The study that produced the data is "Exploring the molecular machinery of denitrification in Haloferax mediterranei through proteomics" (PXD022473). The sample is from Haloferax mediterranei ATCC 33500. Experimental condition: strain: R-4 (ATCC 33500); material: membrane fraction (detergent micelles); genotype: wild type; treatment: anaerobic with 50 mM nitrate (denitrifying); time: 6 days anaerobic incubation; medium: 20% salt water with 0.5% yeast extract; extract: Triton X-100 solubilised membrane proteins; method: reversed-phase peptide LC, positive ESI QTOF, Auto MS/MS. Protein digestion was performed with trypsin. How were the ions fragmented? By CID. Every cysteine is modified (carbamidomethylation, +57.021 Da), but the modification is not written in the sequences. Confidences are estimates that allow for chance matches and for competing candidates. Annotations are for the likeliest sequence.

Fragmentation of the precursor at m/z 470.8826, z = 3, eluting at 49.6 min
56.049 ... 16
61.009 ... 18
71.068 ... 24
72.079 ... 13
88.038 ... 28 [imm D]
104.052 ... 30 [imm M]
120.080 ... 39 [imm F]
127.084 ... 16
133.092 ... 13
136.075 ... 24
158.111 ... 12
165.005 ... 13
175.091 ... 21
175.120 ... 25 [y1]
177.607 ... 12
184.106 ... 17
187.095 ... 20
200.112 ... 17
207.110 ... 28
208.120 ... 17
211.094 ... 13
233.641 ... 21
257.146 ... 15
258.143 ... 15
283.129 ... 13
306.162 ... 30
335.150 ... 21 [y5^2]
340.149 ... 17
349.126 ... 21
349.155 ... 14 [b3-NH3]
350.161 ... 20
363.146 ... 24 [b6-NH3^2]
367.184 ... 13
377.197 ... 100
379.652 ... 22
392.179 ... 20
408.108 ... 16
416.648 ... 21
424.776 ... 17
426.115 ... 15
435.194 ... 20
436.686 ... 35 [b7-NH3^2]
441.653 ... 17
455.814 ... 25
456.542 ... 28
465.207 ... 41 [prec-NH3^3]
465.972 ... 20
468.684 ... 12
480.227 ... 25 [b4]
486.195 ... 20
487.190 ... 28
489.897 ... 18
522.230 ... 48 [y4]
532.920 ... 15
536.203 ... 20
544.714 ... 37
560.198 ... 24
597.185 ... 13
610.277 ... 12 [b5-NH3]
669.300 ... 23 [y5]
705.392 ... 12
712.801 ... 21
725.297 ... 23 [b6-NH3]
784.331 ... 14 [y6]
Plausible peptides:
#1 GK(carb)HNFDFEAM(ox)R | leaning, 70%
#2 (carb)-GKHNFDFEAM(ox)R | doubtful, 20%
The doubt is over which residue is modified.
Protein: Copper-containing nitrite reductase (aniA, I3R6L2); Residues: 219-229; Precursor neutral mass: 1409.626 Da